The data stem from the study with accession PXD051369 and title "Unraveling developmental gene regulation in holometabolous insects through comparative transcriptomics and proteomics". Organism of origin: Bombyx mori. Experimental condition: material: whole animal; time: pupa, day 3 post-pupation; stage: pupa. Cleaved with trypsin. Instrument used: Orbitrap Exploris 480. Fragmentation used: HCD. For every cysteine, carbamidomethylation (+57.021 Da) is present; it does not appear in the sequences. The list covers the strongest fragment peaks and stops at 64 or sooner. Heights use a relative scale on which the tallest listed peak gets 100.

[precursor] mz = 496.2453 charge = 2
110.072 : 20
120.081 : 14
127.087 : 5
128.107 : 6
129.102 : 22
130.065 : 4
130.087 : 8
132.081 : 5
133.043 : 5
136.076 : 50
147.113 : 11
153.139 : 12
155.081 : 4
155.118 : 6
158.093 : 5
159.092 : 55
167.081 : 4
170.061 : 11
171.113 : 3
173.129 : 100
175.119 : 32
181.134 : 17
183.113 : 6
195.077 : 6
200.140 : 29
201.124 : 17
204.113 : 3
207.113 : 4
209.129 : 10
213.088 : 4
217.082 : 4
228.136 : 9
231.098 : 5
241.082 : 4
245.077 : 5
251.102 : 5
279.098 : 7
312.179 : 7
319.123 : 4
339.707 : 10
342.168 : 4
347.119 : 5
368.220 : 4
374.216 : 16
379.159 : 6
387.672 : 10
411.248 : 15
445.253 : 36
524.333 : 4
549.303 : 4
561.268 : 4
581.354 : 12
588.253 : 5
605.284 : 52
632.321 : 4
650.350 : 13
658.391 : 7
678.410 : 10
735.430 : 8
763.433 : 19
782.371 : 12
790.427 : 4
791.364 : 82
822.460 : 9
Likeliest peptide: TVWCAGAAR, probability 0.99
Modifications: only the fixed ones | Chemical formula: C42H66N14O12S | Theoretical neutral mass: 990.4705 Da | Matched intensity: 49% | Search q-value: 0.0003 | Observed mass: 990.476 Da | Stretches of unproven order: T1-V2, G6-A8
Fragment assignments: 173.13 a2+, 791.36 y7+, 159.09 immonium W, 605.28 y6+, 445.25 y5+, 175.12 y1+, 201.12 b2+, 374.22 y4+, 387.67 y7-NH3++, 183.11 b2-H2O+, 347.12 WC internal, 158.09 y1-NH3+, 133.04 immonium C(cam), 588.25 y6-NH3+, 319.12 WC-CO internal
Probable second peptide in the scan: EEYDESGPGIVHR/3 at m/z 496.56, with 312.18 y2+, 411.25 y3+, 524.33 y4+, 581.35 y5+, 678.41 y6+, 735.43 y7+, 822.46 y8+